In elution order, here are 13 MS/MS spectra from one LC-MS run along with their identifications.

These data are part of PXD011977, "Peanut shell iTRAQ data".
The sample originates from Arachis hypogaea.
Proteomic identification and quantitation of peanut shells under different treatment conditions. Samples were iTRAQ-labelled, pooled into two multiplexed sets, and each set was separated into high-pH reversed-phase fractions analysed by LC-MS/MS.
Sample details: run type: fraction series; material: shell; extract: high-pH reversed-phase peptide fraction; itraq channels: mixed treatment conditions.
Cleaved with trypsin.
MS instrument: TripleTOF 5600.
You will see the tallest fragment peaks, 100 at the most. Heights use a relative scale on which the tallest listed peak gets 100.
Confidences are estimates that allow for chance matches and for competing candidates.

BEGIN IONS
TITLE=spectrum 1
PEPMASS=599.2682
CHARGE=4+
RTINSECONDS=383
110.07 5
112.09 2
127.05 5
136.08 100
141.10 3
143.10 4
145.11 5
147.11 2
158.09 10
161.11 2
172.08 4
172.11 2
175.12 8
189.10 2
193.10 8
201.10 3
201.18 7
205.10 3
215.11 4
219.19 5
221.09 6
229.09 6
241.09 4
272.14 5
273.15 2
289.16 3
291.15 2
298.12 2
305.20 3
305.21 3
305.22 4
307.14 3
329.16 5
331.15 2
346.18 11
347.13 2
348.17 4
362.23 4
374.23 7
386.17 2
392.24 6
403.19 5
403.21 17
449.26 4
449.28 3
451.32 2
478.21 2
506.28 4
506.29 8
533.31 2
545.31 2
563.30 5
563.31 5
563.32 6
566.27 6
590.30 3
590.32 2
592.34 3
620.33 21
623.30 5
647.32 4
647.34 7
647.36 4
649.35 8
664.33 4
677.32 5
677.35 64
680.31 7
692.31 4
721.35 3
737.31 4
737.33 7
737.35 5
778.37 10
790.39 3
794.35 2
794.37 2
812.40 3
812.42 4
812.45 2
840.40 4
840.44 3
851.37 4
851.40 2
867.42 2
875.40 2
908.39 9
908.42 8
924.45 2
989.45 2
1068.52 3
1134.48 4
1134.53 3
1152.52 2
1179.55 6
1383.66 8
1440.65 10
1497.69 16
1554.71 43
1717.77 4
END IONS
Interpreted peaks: imm. R-NH3 112.09, imm. Y 136.08, y1-NH3 158.09, y1 175.12, y2-NH3 215.11, internal GGN 229.09, y3 289.16, whole tag 305.21, y4-NH3 329.16, y4 346.18, b1 362.23, b4 533.31, y6 566.27, b5 590.32, y7 623.30, b6 647.34, y8 680.31, y9 737.33, b8 867.42, b9 924.45, b12-H2O 1134.53, b12 1152.52
Candidate peptides:
1. [+304.2054]-GGGGGGYGGNGGNGGGGYGGGGYGGGR | 98%

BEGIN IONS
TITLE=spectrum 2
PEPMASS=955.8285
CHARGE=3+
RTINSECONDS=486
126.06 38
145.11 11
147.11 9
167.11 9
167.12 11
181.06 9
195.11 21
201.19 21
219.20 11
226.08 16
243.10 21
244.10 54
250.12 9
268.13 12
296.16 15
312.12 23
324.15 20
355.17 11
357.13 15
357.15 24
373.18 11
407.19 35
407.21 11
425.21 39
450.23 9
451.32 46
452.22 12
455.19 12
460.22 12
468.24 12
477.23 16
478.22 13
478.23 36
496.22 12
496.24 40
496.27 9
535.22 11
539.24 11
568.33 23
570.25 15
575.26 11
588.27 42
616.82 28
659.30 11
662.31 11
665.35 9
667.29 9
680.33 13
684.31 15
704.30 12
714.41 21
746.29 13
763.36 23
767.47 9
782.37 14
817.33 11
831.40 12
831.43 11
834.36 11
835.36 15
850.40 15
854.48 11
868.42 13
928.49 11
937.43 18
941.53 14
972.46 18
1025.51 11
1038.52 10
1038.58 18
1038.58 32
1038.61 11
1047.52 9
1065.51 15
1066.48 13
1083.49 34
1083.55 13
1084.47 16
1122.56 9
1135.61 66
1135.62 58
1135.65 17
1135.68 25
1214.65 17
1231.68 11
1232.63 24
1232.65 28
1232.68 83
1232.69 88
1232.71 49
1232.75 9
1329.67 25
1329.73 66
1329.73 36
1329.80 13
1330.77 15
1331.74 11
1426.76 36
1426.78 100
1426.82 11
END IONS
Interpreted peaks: b2 243.10, b3 357.15, internal PPET 425.21, y1 451.32, internal PSTSSQ 588.27, y4 767.47, b8-H2O 834.36, b8-NH3 835.36, y5 854.48, y6 941.53, y7 1038.58, y8 1135.62, y9-H2O 1214.65, y9 1232.68, y10 1329.73, y11 1426.78
Candidate peptides:
1. [+42.0106]-AENPPETAPSTSSQPPPPPSSTSQK[+304.2054] | 90%

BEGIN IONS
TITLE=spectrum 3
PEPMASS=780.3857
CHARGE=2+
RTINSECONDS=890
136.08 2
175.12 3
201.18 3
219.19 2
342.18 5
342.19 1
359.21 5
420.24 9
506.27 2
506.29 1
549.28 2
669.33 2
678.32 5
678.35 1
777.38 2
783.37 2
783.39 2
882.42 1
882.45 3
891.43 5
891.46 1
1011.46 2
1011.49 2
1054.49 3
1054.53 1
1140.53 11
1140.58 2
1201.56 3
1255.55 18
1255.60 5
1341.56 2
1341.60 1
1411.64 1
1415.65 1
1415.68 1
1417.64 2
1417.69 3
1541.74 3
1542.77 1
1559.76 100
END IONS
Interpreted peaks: imm. Y 136.08, y1 175.12, y3-NH3 342.18, y3 359.21, b1 420.24, y4 506.27, b2 549.28, y5 669.33, b3 678.32, b4 777.38, y6 783.37, y7 882.45, b5 891.43, y8 1011.49, b6 1054.49, y9 1140.53, b7 1201.56, precursor 1559.76
Candidate peptides:
1. [+304.2054]-DEEVNYFPSR | 99%

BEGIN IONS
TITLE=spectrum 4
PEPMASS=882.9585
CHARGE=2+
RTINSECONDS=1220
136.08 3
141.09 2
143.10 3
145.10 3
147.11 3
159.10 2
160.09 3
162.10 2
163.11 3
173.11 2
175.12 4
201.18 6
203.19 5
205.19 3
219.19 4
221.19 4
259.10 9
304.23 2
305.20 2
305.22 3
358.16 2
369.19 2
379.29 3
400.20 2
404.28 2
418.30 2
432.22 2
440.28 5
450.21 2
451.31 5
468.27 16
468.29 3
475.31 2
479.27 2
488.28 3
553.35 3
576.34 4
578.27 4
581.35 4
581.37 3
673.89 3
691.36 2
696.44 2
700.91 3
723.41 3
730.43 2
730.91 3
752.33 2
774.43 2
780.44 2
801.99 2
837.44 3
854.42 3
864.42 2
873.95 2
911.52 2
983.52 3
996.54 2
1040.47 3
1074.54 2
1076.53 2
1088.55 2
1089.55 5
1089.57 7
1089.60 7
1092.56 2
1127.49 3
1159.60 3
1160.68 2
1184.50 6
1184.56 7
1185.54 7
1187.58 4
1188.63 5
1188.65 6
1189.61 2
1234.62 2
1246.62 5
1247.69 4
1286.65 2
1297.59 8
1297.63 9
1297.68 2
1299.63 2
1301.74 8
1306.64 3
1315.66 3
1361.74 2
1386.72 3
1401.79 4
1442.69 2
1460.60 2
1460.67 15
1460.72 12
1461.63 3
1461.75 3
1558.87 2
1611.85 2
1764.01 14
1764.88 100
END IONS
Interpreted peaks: imm. Y 136.08, y1 175.12, a1 440.28, y4 450.21, b1 468.27, y5 578.27, b2 581.35, y6 691.36, y7 854.42, precursor-H2O++ 873.95, y9 1040.47, b7 1074.54, y12 1297.63, b9-H2O 1297.68, b9 1315.66, precursor 1764.88
Candidate peptides:
1. [+304.2054]-YIGSGEYIQMSGR | 90%

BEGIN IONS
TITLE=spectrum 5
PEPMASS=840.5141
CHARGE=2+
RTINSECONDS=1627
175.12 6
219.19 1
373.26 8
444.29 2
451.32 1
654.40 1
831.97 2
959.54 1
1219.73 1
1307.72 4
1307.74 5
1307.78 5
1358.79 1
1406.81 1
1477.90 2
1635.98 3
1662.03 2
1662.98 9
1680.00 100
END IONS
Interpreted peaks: y1 175.12, y3 373.26, y9 959.54, y11 1219.73, b9 1307.78, b10 1406.81
Candidate peptides:
1. [+304.2054]-RLFGVTTLDVVR | 90%

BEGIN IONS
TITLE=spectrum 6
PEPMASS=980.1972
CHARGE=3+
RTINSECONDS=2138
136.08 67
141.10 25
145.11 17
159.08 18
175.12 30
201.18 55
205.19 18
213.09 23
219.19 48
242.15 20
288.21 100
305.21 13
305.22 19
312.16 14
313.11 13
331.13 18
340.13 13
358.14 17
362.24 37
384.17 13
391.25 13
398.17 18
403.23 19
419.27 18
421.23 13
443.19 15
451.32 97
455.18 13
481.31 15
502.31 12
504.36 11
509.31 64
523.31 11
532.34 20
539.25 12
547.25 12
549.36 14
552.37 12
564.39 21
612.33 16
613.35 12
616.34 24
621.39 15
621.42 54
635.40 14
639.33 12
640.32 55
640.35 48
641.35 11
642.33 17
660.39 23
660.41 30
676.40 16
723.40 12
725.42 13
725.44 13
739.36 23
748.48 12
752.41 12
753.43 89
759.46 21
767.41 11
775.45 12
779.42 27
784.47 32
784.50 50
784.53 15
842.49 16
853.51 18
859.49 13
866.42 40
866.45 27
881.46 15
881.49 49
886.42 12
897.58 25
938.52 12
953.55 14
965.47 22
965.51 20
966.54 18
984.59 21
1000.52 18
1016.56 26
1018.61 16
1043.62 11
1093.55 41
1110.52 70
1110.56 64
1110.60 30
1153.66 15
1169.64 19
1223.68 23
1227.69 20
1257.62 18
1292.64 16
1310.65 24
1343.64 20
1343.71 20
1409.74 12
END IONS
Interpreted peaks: imm. Y 136.08, b1 362.24, y1 451.32, a2 481.31, b2 509.31, y2 564.39, y3 621.42, b3 640.35, b4 753.43, y13++ 779.42, y4 784.50, b5 881.49, y5 897.58, b6 938.52, y6 984.59, y20++ 1093.55, b8 1110.56, y8-NH3 1153.66, y9 1227.69, b10-H2O 1292.64, b10 1310.65
Candidate peptides:
1. [+304.2054]-GFMIQGGDISAGDGTGGESIYGLK[+304.2054] | 99%

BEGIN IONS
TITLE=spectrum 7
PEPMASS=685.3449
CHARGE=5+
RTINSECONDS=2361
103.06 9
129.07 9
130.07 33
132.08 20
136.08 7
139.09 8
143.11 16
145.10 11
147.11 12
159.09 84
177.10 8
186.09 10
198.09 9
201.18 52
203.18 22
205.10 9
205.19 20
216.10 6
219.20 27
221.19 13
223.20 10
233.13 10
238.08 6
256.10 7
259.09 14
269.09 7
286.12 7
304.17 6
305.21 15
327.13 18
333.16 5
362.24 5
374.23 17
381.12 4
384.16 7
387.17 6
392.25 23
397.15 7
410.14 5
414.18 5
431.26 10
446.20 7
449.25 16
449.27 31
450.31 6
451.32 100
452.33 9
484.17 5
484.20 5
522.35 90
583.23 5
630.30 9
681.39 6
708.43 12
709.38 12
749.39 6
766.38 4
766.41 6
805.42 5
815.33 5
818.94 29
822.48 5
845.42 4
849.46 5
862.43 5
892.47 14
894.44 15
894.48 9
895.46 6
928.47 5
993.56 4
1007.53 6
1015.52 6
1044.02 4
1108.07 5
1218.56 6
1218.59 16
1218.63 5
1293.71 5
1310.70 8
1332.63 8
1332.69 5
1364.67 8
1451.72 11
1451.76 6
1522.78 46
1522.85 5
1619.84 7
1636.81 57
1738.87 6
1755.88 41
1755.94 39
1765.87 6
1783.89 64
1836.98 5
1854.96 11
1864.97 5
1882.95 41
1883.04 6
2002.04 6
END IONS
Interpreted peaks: internal GA 129.07, imm. Y 136.08, imm. W 159.09, internal GQ 186.09, internal QS-H2O 198.09, internal QS 216.10, whole tag 305.21, internal FGQ 333.16, b1 392.25, b2-H2O 431.26, internal PYGQ 446.20, b2 449.27, y1 451.32, y2 522.35, y3 708.43, b4 709.38, b5 766.41, b12++ 818.94, y4 822.48, b13++ 892.47, b6 894.48, y6 993.56, b7 1007.53, b15++ 1015.52, b16++ 1044.02, b17++ 1108.07, b9-NH3 1293.71, b9 1310.70, b11 1522.78, b12-NH3 1619.84, b12 1636.81, b13-H2O 1765.87, b13 1783.89, b14-H2O 1864.97, b14 1882.95
Candidate peptides:
1. [+304.2054]-SGPYGQIFRPDNFVFGQSGAGNNWAK[+304.2054] | 99%

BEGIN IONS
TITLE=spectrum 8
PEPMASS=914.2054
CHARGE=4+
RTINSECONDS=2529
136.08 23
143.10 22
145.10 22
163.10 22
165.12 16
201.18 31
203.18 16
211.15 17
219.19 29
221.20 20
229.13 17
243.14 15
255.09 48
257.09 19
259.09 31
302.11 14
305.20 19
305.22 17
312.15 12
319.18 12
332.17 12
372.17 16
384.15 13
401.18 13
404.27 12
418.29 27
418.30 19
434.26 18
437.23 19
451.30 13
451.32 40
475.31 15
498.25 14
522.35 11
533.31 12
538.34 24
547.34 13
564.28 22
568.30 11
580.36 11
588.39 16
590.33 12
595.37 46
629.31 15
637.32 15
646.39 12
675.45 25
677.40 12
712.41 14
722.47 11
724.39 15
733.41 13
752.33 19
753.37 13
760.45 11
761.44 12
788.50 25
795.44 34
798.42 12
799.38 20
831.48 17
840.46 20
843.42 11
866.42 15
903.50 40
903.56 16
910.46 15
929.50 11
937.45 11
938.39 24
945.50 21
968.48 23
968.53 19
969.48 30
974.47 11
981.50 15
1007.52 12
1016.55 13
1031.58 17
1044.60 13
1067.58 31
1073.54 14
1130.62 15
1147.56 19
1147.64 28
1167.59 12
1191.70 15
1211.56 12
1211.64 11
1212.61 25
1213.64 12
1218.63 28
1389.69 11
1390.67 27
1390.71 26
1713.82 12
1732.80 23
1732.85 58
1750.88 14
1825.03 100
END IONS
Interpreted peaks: internal LEE 372.17, b1 418.30, y1 451.32, b2 475.31, y2 538.34, y3 595.37, internal PPLEEA 637.32, b5 788.50, y5 795.44, b6 903.56, y6 910.46, y7 981.50, b8 1147.64, y9 1167.59, b9 1218.63, b11 1390.71, y14 1732.85
Candidate peptides:
1. [+304.2054]-LGLSIDEDAGDVDADMPPLEEADADAEGSK[+304.2054] | 99%

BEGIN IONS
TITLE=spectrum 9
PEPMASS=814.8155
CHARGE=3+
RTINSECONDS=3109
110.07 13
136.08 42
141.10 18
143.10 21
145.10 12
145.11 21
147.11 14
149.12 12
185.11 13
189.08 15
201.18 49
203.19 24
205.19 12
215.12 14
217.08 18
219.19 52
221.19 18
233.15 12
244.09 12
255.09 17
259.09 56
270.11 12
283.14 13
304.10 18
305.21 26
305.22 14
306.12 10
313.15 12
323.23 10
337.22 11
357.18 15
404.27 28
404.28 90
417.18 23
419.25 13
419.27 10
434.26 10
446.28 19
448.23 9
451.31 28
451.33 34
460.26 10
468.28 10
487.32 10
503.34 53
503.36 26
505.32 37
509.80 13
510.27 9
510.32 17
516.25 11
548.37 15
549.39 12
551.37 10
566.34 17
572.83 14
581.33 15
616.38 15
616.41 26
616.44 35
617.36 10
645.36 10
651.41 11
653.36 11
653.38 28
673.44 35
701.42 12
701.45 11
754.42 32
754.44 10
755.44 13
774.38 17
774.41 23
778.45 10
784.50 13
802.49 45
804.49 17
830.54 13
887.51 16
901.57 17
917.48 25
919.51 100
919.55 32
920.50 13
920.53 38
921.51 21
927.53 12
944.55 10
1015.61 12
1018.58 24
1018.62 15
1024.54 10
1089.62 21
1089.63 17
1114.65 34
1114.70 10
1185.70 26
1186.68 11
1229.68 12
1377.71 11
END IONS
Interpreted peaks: b1 404.28, b2-H2O 487.32, b2 505.32, y6 616.38, b4 701.45, b5-H2O 784.50, b5 802.49, b6 901.57, y9-NH3 927.53, y9 944.55, b7 1015.61, y11 1114.65, y12 1185.70
Candidate peptides:
1. [+304.2054]-VTPVTVNELAGLNTLGISLAR | 99%
Likely interfering peptide: [+304.2054]-VVIGMDVAASEFYTSDK[+304.2054] (3+), giving b3 616.44, y3 653.38, y4 754.42, y5 917.48, b8 1089.63

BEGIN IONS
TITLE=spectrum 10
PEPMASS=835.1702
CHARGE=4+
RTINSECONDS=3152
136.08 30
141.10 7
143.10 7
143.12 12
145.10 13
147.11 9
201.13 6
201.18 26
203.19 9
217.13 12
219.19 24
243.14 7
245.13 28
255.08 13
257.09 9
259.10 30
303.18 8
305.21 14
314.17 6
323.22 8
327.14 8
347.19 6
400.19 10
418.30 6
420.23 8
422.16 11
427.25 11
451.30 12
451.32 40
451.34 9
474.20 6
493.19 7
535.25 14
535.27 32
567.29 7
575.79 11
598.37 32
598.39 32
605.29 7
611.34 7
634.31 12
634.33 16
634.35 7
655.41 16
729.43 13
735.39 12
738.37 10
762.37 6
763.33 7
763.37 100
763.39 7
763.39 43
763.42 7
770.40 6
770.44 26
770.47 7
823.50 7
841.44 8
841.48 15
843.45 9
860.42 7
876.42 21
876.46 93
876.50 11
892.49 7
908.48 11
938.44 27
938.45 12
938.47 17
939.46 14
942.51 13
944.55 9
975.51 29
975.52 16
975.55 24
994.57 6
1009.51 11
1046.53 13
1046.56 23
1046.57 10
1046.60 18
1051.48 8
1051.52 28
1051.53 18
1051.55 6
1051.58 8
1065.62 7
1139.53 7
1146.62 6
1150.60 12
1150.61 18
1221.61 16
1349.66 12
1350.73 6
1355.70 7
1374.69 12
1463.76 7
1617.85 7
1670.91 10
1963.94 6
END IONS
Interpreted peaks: imm. Y 136.08, whole tag 305.21, y1 451.32, internal NDPF 474.20, b2 535.27, y2 598.39, b3 634.33, y3 729.43, b4 763.37, y11++ 860.42, b5 876.46, y4 892.49, b6 975.52, b7 1046.57, b10 1374.69, y13 1963.94
Candidate peptides:
1. [+304.2054]-DDVELVAVNDPFISTDYM[+15.9949]TYMFK[+304.2054] | 95%

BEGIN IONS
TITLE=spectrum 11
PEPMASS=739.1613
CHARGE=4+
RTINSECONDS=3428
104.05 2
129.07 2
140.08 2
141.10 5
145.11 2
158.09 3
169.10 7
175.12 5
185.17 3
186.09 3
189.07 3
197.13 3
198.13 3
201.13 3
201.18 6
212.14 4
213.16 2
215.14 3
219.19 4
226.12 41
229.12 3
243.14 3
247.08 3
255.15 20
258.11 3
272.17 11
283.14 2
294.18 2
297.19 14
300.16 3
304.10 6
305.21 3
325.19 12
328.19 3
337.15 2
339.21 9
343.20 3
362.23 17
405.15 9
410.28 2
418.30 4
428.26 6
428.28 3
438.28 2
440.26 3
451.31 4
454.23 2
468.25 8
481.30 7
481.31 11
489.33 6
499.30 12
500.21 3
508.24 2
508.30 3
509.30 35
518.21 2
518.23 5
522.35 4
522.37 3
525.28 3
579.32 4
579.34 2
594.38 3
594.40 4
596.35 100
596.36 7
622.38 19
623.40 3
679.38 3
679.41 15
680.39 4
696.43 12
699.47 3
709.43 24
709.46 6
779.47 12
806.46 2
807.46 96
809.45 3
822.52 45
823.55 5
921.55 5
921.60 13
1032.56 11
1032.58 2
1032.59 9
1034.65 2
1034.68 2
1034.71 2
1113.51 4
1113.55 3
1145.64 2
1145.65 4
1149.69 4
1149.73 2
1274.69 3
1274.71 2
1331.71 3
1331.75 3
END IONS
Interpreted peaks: imm. M 104.05, y1-NH3 158.09, y1 175.12, internal VP 197.13, internal LV 213.16, internal LT 215.14, internal MD 247.08, y2-NH3 255.15, y2 272.17, internal GMD 304.10, whole tag 305.21, internal DLV 328.19, b1 362.23, internal TGMD 405.15, y4 428.26, a2 481.31, y5 499.30, b2 509.30, y6-NH3 579.32, a3 594.40, y6 596.35, b3 622.38, b4 679.41, y7 709.43, a5 779.47, b5 807.46, y8 822.52, y9 921.60, b7 1032.58, y10 1034.68, b8 1145.65, y11 1149.69, b9 1274.71, b10 1331.71
Candidate peptides:
1. [+304.2054]-GFLGQPQLEGALTGMDLVIIPAGVPR | 99%

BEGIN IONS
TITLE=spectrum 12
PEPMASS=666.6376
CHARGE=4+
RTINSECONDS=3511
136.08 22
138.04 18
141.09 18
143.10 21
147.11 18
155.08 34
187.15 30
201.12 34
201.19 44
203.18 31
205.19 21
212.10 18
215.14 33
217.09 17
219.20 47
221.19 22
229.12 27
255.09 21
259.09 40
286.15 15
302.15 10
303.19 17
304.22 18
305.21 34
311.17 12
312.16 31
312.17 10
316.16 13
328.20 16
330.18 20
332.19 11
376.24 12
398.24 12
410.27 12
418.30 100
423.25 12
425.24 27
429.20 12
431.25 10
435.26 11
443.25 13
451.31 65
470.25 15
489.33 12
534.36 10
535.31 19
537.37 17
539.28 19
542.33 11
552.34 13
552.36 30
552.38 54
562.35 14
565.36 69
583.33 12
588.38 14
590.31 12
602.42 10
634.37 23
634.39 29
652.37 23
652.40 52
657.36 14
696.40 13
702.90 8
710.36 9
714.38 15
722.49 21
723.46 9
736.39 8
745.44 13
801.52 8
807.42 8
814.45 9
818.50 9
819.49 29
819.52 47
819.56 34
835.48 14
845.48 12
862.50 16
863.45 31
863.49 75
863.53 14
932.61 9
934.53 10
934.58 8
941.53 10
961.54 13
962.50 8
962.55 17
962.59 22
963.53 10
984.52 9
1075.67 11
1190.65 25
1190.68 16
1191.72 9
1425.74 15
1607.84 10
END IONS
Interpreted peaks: internal PNV 311.17, y5++ 410.27, b1 418.30, internal VDLP 425.24, internal LDIT 443.25, y1 451.31, y2-H2O 534.36, a2 537.37, internal PNVLD 539.28, y2 552.36, b2 565.36, b3-H2O 634.39, b3 652.40, y5-H2O 801.52, y5 819.52, b5-H2O 845.48, b5 863.49, y6 932.61, b6 962.55, b7 1075.67, b8 1190.68
Candidate peptides:
1. [+304.2054]-IFSPNVLDITLVDLPGITK[+304.2054] | 99%

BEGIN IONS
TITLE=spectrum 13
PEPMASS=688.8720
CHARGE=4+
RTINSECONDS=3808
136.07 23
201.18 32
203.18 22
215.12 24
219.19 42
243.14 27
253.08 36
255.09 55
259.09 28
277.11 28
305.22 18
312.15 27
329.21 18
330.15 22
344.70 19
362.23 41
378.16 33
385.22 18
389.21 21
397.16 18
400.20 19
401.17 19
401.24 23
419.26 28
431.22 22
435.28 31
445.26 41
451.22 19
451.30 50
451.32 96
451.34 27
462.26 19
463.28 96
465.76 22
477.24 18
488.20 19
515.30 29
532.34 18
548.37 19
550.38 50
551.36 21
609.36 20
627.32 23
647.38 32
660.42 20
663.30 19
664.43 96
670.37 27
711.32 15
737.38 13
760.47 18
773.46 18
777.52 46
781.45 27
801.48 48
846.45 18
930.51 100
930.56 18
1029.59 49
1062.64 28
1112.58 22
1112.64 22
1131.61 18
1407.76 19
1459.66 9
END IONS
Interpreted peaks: b1 362.23, internal TFE 378.16, a2 435.28, y1 451.32, b2 463.28, a3 532.34, y2 550.38, y3 664.43, b4-H2O 670.37, y4-NH3 760.47, y4 777.52, b5 801.48, b6 930.51, b7 1029.59, b8-H2O 1112.64
Candidate peptides:
1. [+304.2054]-GTPQIEVTFEVDANGILNVK[+304.2054] | 90%